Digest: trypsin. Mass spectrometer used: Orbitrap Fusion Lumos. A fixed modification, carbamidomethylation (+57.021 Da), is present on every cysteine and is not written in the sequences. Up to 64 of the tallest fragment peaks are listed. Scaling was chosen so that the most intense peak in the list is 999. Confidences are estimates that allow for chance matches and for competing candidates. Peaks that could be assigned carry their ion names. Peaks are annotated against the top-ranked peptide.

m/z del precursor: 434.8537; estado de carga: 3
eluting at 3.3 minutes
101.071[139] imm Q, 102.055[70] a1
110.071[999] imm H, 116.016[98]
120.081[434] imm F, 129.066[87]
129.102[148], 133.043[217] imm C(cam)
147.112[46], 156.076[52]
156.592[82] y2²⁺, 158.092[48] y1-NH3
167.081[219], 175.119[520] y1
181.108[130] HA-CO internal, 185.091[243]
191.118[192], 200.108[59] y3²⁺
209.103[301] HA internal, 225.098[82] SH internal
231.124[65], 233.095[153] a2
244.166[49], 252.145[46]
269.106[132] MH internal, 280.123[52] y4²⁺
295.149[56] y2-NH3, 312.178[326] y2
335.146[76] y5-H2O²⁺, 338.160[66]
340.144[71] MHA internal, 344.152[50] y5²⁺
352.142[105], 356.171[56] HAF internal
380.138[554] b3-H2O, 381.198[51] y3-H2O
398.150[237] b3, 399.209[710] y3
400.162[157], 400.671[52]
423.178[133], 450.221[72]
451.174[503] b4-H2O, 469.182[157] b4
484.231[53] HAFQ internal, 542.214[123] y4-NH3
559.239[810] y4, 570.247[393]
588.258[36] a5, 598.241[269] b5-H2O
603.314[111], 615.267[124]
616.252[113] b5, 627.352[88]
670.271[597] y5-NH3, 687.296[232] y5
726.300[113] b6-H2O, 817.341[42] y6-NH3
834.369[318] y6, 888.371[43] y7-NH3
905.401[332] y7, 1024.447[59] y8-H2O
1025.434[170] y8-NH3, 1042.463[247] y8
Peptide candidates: {"EMHAFQCSHR": "almost certain, 99%"}
Modifications: only the fixed ones; Elemental formula: C53H79N19O16S2; Monoisotopic mass: 1301.5394 Da; Cleavages seen: 8 of 9; Neutral mass: 1301.539 Da; Order not shown by the fragments: E1-M2